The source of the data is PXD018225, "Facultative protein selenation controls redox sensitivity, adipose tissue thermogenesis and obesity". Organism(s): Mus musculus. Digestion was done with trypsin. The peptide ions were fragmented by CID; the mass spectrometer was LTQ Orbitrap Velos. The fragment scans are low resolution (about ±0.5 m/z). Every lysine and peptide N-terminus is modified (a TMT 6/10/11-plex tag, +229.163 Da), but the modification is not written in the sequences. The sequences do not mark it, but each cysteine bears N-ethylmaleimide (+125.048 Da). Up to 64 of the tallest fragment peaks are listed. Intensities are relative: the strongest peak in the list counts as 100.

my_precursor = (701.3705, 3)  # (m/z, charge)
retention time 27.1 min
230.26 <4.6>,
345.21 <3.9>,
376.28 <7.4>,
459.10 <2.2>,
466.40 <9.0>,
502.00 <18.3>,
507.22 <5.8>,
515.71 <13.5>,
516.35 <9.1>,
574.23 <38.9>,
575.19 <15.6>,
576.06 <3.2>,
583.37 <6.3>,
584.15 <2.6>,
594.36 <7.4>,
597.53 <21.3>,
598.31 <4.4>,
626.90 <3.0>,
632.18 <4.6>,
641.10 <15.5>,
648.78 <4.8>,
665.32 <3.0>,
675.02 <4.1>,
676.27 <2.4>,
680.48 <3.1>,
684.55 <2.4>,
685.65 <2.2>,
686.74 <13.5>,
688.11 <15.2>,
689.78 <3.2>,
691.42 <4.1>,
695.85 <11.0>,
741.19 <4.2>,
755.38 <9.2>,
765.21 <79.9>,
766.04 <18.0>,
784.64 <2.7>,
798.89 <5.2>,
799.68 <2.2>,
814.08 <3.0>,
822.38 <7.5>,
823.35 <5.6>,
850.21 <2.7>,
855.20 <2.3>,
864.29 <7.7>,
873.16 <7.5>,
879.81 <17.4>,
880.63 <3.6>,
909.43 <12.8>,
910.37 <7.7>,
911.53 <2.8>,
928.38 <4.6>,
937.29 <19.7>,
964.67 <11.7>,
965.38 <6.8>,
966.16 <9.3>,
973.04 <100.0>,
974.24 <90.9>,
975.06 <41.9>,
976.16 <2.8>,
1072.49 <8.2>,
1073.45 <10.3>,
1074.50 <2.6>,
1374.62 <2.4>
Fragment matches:
mz,ion
345.21,b1
376.28,y1
459.10,b2
466.40,b4^2+
507.22,y2
515.71,b5^2+
574.23,b3
575.19,b3 isotope
594.36,y3
597.53,b6^2+
641.10,b7^2+
755.38,b8^2+
765.21,y8^2+
879.81,y10^2+
909.43,y5
910.37,y5 isotope
1072.49,y6
Potential peptides: {"DNDKVYSCSMK": "very strong, 99%"}
PTMs: only the fixed ones | Calculated monoisotopic mass: 2101.0792 Da | Error: +5.0 ppm | Matched intensity: 35% | Bond coverage: 10 of 10 | Protein's organism: Mus musculus | Precursor neutral mass: 2101.090 Da